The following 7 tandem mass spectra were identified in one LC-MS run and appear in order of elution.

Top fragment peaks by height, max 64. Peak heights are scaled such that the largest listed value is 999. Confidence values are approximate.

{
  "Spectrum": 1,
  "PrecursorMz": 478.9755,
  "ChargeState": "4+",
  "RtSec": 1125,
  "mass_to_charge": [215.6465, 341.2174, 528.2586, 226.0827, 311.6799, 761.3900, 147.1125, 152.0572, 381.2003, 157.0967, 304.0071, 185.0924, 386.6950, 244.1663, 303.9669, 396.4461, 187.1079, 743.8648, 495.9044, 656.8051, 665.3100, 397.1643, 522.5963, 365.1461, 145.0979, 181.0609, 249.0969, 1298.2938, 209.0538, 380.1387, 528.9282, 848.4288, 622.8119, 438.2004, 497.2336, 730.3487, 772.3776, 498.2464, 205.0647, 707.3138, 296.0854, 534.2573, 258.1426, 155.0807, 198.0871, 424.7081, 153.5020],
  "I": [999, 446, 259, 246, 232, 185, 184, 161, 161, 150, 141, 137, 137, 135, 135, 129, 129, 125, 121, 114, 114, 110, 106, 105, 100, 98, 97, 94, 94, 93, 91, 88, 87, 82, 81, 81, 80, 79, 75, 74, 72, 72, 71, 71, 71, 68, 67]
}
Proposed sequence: ENSPGVQDHTSPGEHPPK
Confidence: probable, 90%
Source protein: Rho GTPase activating protein 31 (ARHGAP31, A0A3Q1MUB3); Position in protein: 1077-1094; Observed mass: 1911.873 Da
Peak identities: 147.1125 y1 | 244.1663 y2 | 341.2174 y3 | 761.3900 y7 | 381.2003 y7^2+ | 848.4288 y8 | 665.3100 y12^2+ | 495.9044 y14^3+ | 528.2586 y15^3+ | 396.4461 y15^4+ | 656.8051 y12-NH3^2+ | 226.0827 b2-H2O | 497.2336 int PGVQD

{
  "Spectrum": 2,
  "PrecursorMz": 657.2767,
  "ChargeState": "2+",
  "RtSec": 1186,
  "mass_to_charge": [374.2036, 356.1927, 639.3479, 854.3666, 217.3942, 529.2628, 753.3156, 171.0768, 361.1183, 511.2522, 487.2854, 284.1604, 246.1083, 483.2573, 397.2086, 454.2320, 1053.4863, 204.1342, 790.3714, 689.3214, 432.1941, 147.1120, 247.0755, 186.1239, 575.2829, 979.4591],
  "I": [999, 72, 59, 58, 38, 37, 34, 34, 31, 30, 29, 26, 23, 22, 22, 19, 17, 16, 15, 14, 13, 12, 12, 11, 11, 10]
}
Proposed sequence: MDNVTGGM(ox)ETSR
Confidence: probable, 90%
Source protein: Collectin-12 (COLEC12, A6QP79); Position in protein: 65-76; Observed mass: 1312.539 Da
Peak identities: 753.3156 y7 | 854.3666 y8 | 247.0755 b2 | 361.1183 b3 | 689.3214 y7-CH4SO | 790.3714 y8-CH4SO

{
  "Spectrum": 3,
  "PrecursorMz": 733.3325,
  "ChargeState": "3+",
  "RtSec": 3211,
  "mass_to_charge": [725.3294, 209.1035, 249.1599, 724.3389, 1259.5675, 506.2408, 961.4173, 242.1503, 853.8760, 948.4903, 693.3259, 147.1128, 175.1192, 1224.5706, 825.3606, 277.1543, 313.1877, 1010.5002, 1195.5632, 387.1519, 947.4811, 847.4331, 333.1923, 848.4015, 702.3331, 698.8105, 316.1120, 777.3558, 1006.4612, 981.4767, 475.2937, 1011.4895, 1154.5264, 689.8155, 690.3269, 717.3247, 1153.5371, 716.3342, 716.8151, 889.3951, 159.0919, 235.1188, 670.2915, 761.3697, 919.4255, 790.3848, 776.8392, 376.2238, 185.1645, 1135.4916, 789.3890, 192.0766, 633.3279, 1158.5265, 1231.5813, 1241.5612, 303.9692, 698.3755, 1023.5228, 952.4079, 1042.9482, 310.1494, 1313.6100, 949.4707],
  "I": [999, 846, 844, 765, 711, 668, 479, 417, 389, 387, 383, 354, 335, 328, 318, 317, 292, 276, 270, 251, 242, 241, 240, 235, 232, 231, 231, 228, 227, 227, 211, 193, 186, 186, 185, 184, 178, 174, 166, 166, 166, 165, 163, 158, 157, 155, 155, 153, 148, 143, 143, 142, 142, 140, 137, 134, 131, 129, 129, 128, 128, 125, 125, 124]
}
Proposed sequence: HVVSC(cam)SSQDSTYC(cam)AENLLK
Confidence: probable, 90%
Source protein: DNA repair protein XRCC1 (XRCC1, A0AAA9RVI0); Position in protein: 8-26; Observed mass: 2196.976 Da
Peak identities: 147.1128 y1 | 847.4331 y7 | 1010.5002 y8 | 1313.6100 y11 | 670.2915 b6
Likely co-fragmented peptide: LQAFSAAIENC(cam)NK (2+, m/z 733.36): 242.1503 b2 | 313.1877 b3 | 777.3558 y6 | 919.4255 y8 | 1006.4612 y9 | 1153.5371 y10 | 1224.5706 y11

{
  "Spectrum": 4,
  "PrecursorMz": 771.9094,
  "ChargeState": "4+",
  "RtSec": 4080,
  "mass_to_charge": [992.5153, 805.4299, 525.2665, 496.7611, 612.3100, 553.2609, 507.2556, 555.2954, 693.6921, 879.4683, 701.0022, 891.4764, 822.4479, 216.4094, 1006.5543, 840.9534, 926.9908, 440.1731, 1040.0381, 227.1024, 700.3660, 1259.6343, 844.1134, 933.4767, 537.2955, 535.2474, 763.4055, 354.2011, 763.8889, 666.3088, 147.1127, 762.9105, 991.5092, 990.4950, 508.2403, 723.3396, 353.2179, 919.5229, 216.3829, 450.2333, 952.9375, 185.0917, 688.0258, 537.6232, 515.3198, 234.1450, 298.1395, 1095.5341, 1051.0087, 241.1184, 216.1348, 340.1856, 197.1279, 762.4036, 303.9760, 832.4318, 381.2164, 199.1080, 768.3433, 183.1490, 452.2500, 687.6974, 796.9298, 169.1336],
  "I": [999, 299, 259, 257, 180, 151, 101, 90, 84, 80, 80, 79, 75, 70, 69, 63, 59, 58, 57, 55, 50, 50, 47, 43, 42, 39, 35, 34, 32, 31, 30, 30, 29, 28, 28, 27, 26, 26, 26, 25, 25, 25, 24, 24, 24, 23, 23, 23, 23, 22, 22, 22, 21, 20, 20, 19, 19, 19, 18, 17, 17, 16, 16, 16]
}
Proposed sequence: SKPELPPGLSPEATAPITASRPEGGEPALSK
Confidence: probable, 90%
Observed mass: 3083.608 Da
Peak identities: 147.1127 y1 | 234.1450 y2 | 515.3198 y5 | 700.3660 y14^2+ | 805.4299 y16^2+ | 537.2955 y16^3+ | 840.9534 y17^2+ | 891.4764 y18^2+ | 926.9908 y19^2+ | 991.5092 y20^2+ | 1040.0381 y21^2+ | 693.6921 y21^3+ | 844.1134 y26^3+ | 216.1348 b2 | 919.5229 b9 | 1006.5543 b10 | 796.9298 y16-NH3^2+ | 832.4318 y17-NH3^2+ | 199.1080 b2-NH3 | 298.1395 int PEA | 340.1856 int PEL | 452.2500 int PPGLS

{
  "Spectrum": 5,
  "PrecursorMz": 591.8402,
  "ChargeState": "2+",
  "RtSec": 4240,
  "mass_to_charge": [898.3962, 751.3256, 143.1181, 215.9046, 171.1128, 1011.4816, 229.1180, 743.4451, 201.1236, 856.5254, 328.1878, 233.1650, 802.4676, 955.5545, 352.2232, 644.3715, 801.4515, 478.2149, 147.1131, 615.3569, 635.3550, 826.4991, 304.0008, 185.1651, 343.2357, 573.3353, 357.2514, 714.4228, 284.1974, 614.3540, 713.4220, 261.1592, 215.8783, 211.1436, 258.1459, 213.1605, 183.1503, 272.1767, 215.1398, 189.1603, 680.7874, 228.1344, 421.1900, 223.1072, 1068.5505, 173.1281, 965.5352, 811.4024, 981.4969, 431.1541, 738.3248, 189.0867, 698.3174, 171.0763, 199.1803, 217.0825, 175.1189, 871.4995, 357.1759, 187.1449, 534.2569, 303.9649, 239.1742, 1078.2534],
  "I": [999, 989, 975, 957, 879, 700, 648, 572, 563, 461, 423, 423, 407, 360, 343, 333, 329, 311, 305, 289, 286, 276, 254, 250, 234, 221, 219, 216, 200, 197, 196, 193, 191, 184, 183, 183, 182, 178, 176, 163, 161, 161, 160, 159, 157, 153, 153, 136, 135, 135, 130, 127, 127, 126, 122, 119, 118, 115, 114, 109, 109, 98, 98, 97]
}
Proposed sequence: GAVELENLPLK
Confidence: probable, 90%
Source protein: Vacuolar protein sorting 13 homolog D (VPS13D, A0ABI0NRI1); Position in protein: 33-43; Observed mass: 1181.666 Da
Peak identities: 147.1131 y1 | 357.2514 y3 | 713.4220 y6 | 826.4991 y7 | 955.5545 y8 | 228.1344 b3 | 357.1759 b4
Likely co-fragmented peptide: AVLFC(cam)LSEDK (2+, m/z 591.30): 171.1128 b2 | 284.1974 b3 | 478.2149 y4 | 751.3256 y6 | 898.3962 y7 | 1011.4816 y8

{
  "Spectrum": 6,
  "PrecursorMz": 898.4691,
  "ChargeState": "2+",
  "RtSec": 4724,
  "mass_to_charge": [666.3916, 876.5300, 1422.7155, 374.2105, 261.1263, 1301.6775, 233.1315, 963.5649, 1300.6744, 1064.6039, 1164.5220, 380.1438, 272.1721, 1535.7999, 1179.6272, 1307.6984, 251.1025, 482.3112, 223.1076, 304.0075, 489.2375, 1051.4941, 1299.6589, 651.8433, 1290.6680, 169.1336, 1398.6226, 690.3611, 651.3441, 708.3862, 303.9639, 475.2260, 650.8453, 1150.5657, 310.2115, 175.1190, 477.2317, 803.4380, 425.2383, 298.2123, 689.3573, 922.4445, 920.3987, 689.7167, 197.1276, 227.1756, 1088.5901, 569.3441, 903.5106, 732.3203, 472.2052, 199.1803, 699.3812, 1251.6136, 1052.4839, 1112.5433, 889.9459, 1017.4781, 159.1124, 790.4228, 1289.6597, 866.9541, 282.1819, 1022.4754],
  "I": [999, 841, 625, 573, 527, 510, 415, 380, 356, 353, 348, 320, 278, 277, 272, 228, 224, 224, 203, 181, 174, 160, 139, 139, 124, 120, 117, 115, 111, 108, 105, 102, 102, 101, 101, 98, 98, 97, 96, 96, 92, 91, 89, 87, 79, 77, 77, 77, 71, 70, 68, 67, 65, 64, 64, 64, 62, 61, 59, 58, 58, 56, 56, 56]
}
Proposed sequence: M(ox)LLDQDTSPLPSPLPR
Confidence: confident, 99%
Source protein: NFATC2-interacting protein (NFATC2IP, F6QF17); Position in protein: 189-204; Observed mass: 1794.924 Da
Peak identities: 175.1190 y1 | 272.1721 y2 | 482.3112 y4 | 569.3441 y5 | 666.3916 y6 | 876.5300 y8 | 963.5649 y9 | 1064.6039 y10 | 1179.6272 y11 | 1307.6984 y12 | 1422.7155 y13 | 1535.7999 y14 | 261.1263 b2 | 374.2105 b3 | 489.2375 b4 | 732.3203 b6 | 920.3987 b8 | 1289.6597 y12-H2O | 1290.6680 y12-NH3 | 197.1276 b2-CH4SO | 310.2115 b3-CH4SO | 425.2383 b4-CH4SO | 1112.5433 b10-H2O | 233.1315 a2 | 889.9459 p-NH3^2+ | 199.1803 int LL-CO | 227.1756 int LL | 472.2052 int LDQD

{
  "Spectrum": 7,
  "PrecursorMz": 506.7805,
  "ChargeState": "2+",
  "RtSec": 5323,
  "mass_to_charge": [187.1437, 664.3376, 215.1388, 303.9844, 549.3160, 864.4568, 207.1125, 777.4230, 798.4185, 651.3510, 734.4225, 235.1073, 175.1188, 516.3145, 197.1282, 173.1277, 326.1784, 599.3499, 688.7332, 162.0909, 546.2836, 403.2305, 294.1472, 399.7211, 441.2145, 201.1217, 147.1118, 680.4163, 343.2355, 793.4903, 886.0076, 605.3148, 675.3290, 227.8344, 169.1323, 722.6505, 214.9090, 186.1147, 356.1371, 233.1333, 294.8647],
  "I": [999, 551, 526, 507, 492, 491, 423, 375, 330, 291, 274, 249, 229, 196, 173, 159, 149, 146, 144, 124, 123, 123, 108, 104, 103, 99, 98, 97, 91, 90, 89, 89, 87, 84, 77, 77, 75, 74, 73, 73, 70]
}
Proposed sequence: TIFPLFM(ox)K
Confidence: confident, 99%
Source protein: Beta-catenin-like protein 1 (CTNNBL1, O62703); Position in protein: 381-388; Observed mass: 1011.546 Da
Peak identities: 147.1118 y1 | 294.1472 y2 | 441.2145 y3 | 651.3510 y5 | 326.1784 y5^2+ | 798.4185 y6 | 215.1388 b2 | 734.4225 y6-CH4SO | 197.1282 b2-H2O | 187.1437 a2

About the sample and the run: The sample under study is from Bos taurus. Cleaved with trypsin. Recorded with HCD fragmentation (instrument: Q Exactive).